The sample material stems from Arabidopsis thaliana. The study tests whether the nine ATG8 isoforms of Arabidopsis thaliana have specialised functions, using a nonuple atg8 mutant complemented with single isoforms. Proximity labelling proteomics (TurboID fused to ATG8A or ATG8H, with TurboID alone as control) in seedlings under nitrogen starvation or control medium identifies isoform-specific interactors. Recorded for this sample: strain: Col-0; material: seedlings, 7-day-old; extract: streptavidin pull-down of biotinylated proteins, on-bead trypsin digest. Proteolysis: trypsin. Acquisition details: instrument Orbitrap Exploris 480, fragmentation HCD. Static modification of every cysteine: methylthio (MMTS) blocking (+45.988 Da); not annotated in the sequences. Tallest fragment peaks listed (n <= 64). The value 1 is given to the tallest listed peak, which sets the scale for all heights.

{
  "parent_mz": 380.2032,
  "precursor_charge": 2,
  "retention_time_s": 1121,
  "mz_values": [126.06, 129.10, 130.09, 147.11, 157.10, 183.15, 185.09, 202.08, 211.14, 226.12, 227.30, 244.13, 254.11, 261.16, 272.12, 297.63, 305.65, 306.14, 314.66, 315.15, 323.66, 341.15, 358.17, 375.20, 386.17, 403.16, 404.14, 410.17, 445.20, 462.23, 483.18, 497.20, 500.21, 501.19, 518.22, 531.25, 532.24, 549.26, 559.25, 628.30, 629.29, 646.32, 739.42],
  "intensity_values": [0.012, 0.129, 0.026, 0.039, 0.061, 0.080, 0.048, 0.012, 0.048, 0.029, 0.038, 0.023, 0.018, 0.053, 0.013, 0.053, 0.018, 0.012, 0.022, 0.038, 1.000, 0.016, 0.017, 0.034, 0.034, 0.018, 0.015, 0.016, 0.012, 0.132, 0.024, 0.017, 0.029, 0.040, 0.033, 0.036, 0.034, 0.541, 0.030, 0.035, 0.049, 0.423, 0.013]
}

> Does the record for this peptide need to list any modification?
No, none to report.

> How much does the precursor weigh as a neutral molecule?
M = (m/z − 1.00728) × 2 = 758.392 Da.

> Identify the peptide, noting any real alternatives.
LPSSNNK
Assignment confidence: very high, 99%

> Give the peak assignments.
y(1)-H2O+ at 129.10, y(1)-NH3+ at 130.09, y(1)+ at 147.11, int PS-CO at 157.10, a(2)+ at 183.15, int PS at 185.09, int SN at 202.08, b(2)+ at 211.14, y(2)-NH3+ at 244.13, int PSS-H2O at 254.11, y(2)+ at 261.16, int PSS at 272.12, y(6)-H2O++ at 314.66, y(6)-NH3++ at 315.15, y(6)++ at 323.66, y(3)-NH3+ at 358.17, y(3)+ at 375.20, int PSSN at 386.17, int SSNN at 403.16, y(4)-NH3+ at 445.20, y(4)+ at 462.23, int PSSNN at 500.21, y(5)-H2O+ at 531.25, y(5)-NH3+ at 532.24, y(5)+ at 549.26, y(6)-H2O+ at 628.30, y(6)-NH3+ at 629.29, y(6)+ at 646.32

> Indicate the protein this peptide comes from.
Vesicle-associated membrane protein 721 (VAMP721, Q9ZTW3), residues 39 to 45; the same sequence is also encoded elsewhere (other genes: 10).

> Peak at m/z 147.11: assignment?
The m/z 147.11 peak is y(1)+, meaning the last residue (K), charge 1+.

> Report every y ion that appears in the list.
y1, y2, y3, y4, y5 and y6.